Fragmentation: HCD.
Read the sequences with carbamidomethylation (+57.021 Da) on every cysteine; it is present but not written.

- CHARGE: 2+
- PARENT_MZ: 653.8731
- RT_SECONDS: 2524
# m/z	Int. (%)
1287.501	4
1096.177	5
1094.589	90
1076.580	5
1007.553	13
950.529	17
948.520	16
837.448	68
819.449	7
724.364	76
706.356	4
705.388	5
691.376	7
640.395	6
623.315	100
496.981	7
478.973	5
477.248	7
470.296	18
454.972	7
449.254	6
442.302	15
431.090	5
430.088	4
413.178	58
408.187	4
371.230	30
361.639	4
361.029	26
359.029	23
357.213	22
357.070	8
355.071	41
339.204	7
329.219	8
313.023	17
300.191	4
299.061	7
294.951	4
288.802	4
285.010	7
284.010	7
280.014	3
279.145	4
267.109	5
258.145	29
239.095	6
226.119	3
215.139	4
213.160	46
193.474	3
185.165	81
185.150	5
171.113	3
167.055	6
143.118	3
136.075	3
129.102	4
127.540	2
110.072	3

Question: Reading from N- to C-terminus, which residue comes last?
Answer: Glutamine, written Q.

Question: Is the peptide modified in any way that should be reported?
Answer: None to report.

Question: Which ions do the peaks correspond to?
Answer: {"413.178": "y_3 +HEQ", "623.315": "y_5 +PI", "724.364": "y_6 +T", "837.448": "y_7 +I", "950.529": "y_8 +I", "1007.553": "y_9 +G", "1094.589": "y_10 +S", "213.160": "b_2 +IV", "300.191": "b_3 +S", "357.213": "b_4 +G", "470.296": "b_5 +I", "706.356": "y_6-H2O", "1076.580": "y_10-H2O", "339.204": "b_4-H2O", "185.165": "a_2", "329.219": "a_4", "442.302": "a_5", "143.118": "internal GI-CO", "171.113": "internal GI", "215.139": "internal IT", "258.145": "internal SGI", "267.109": "internal HE", "371.230": "internal SGII", "449.254": "internal TPIH", "477.248": "internal PIHE", "110.072": "H immonium"}

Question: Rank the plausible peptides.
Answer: IVSGIITPIHEQ (prob. 99%)

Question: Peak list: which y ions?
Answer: y3, y5, y6, y7, y8, y9 and y10.

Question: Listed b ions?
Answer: b2, b3, b4 and b5.